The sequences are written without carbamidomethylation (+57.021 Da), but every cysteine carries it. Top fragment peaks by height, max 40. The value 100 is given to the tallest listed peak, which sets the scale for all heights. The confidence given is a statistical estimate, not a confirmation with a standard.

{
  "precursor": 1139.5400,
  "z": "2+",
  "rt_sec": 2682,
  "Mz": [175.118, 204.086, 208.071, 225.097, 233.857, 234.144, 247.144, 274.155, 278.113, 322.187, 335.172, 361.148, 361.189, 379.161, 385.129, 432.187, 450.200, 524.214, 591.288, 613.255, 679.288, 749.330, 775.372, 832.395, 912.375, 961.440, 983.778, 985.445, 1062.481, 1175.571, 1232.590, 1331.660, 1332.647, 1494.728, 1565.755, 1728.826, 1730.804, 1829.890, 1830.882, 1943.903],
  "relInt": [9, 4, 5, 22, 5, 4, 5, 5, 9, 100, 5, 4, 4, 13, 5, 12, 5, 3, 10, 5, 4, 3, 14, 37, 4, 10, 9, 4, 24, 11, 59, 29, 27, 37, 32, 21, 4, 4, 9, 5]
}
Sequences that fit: {"(carb)-KYNTYAYVGLTEGPSPGDFR": "confident"}
Mods: carbamylation on the N-terminus
Theoretical neutral mass: 2277.0702 Da
Explained intensity: 77%
Backbone bonds with an ion: 15 of 19
Order not fixed by the main ion series: K1-Y2, P14-S15, P16-D18
Matched peaks:
* 322.187 = y2
* 1232.590 = y12
* 1494.728 = y14
* 832.395 = y8
* 1565.755 = y15
* 1331.660 = y13
* 1062.481 = y10
* 1728.826 = y16
* 775.372 = y7
* 379.161 = internal-YNT
* 432.187 = b3-17
* 1175.571 = y11
* 961.440 = y9
* 591.288 = y5
* 175.118 = y1
* 278.113 = internal-YN
* 335.172 = b2
* 1943.903 = y18
* 450.200 = internal-NTYA
* 1829.890 = y17
* 361.148 = internal-YNT-18

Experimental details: The sample is from Homo sapiens. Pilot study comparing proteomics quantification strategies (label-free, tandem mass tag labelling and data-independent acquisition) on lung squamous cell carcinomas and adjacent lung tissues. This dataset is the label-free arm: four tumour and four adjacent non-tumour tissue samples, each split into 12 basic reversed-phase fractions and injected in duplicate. Experimental condition: material: lung tissue; clinical group: adjacent non-tumor lung; method: label-free LC-MS/MS, Q Exactive, basic reversed-phase fractionation; fraction: bRPLC fraction 11. Digestion of the proteins employed trypsin. Peptide fragmentation: HCD.